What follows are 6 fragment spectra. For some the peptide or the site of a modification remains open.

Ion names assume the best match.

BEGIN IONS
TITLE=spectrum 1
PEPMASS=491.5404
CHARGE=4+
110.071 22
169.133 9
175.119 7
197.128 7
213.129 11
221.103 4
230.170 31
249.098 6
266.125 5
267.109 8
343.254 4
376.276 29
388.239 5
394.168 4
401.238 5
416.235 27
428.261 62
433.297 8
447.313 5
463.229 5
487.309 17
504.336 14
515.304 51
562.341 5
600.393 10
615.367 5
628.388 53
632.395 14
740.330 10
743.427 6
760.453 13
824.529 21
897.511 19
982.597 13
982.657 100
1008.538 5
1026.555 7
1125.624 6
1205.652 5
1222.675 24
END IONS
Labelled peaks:
ion	m/z
Imm-H	110.071
int(PV-CO)	169.133
int(PV)	197.128
cleaved tag	230.170
int(EH-H2O)	249.098
int(HQ)	266.125
int(EH)	267.109
y1	376.276
a2	388.239
b2	416.235
int(PVEH)	463.229
a3	487.309
y2	504.336
b3	515.304
a4	600.393
y3-NH3	615.367
b4	628.388
y3	632.395
y4-NH3	743.427
y4	760.453
y5	897.511
y6-H2O	1008.538
y6	1026.555
y7	1125.624
y8-NH3	1205.652
y8	1222.675
Candidate sequences:
1. [TMT6plex]-GEVLLPVEHQQQK[TMT6plex] (99%)
Calculated monoisotopic mass: 1962.1304 Da | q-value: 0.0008

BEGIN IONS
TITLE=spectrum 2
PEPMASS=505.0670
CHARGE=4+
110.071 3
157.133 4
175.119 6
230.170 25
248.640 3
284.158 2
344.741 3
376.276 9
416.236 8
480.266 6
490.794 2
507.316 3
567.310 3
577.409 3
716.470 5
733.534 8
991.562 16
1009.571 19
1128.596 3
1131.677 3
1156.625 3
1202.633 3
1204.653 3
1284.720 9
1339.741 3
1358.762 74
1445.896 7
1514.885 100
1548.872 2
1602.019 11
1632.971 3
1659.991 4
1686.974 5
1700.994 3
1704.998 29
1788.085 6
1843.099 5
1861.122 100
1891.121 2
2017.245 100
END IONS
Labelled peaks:
ion	m/z
cleaved tag	230.170
y1	376.276
b2	416.236
y2	733.534
y6	1131.677
b8	1284.720
y8	1602.019
parent	2017.245
Candidate sequences:
1. [TMT6plex]-ADIK[TMT6plex]GPEDK[TMT6plex]K[TMT6plex] (90%)
Calculated monoisotopic mass: 2016.2391 Da | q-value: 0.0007

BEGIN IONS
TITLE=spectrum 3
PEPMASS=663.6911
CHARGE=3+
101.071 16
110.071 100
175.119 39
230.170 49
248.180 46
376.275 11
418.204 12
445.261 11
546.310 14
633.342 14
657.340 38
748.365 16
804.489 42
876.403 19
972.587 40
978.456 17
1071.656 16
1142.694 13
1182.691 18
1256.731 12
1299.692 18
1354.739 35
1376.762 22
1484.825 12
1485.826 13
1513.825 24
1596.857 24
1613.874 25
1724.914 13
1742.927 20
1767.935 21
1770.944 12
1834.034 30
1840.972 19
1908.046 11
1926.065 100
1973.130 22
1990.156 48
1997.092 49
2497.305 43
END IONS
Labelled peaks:
ion	m/z
Imm-H	110.071
cleaved tag	230.170
y1	376.275
y5	804.489
Candidate sequences:
1. [TMT6plex]-ELNHM[Oxidation]LSDTGNRK[TMT6plex] (60%)
2. anything else (40%)

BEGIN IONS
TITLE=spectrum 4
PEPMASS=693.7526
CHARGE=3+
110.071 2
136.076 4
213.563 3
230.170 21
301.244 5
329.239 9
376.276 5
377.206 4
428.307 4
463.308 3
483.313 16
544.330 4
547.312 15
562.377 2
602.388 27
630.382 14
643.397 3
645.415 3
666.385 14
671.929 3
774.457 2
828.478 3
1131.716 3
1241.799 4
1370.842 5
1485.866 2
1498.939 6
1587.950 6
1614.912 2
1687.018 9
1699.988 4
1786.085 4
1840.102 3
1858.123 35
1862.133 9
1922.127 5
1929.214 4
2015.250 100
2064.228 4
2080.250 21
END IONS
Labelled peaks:
ion	m/z
cleaved tag	230.170
a1	301.244
b1	329.239
y1	376.276
b2	428.307
y2	463.308
y3	562.377
y4-CH4SO	645.415
y5-CH4SO	774.457
y6-CH4SO	1131.716
b8	1241.799
b9	1370.842
y11-CH4SO	1587.950
y12-CH4SO	1687.018
Candidate sequences:
1. [TMT6plex]-VVGAQSLK[TMT6plex]EM[Oxidation]VSK[TMT6plex] (90%)
Calculated monoisotopic mass: 2078.2378 Da | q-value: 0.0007

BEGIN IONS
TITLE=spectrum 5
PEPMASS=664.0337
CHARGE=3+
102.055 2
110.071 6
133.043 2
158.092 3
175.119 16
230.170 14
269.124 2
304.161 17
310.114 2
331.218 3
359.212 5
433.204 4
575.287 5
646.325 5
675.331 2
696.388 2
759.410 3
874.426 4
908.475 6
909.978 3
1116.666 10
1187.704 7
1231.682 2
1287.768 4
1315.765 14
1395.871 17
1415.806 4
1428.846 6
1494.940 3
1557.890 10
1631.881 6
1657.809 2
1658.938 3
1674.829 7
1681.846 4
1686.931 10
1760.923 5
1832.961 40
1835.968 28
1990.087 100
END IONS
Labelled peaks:
ion	m/z
Imm-E	102.055
y1-NH3	158.092
y1	175.119
cleaved tag	230.170
y2	304.161
a1	331.218
b1	359.212
y3	433.204
b3	575.287
b4	646.325
y5	675.331
b5	759.410
y7	874.426
b6	1116.666
b7	1187.704
y8	1231.682
a8	1287.768
b8	1315.765
y10	1415.806
b9	1428.846
b10	1557.890
y12	1631.881
a11	1658.938
b11	1686.931
parent	1990.087
Candidate sequences:
1. [TMT6plex]-ESEALK[TMT6plex]AQLEEER (99%)
Calculated monoisotopic mass: 1989.0784 Da | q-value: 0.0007

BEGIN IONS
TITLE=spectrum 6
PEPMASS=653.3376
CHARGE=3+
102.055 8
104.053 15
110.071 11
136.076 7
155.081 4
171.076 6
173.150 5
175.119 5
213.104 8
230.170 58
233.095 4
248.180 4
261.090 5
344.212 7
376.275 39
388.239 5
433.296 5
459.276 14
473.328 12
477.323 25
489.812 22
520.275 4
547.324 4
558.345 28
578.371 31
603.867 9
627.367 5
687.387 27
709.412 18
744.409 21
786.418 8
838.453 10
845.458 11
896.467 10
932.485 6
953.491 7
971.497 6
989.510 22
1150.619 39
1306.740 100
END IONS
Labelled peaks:
ion	m/z
Imm-E	102.055
Imm-M	104.053
cleaved tag	230.170
int(MT)	233.095
int(ME)	261.090
y1	376.275
b2	388.239
b3	459.276
y2	477.323
b4	558.345
y3	578.371
b5	687.387
y4	709.412
b6	744.409
y5	838.453
b7	845.458
b8	932.485
b9-H2O	971.497
b9	989.510
Candidate sequences:
1. [TMT6plex]-GTAVEGTSGMEMTTK[TMT6plex] (99%)
Calculated monoisotopic mass: 1956.9902 Da | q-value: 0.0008

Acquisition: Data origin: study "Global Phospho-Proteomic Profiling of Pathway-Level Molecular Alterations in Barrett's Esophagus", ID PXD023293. The sample is from Homo sapiens. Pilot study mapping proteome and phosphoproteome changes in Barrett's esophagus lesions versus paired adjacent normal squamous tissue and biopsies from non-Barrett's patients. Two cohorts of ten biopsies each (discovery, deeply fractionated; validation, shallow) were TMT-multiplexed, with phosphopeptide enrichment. Digested with trypsin. Note that the instrument was Q Exactive HF-X. These are deconvoluted peaks, so an ion of higher charge, the precursor included, can appear at its 1+ m/z.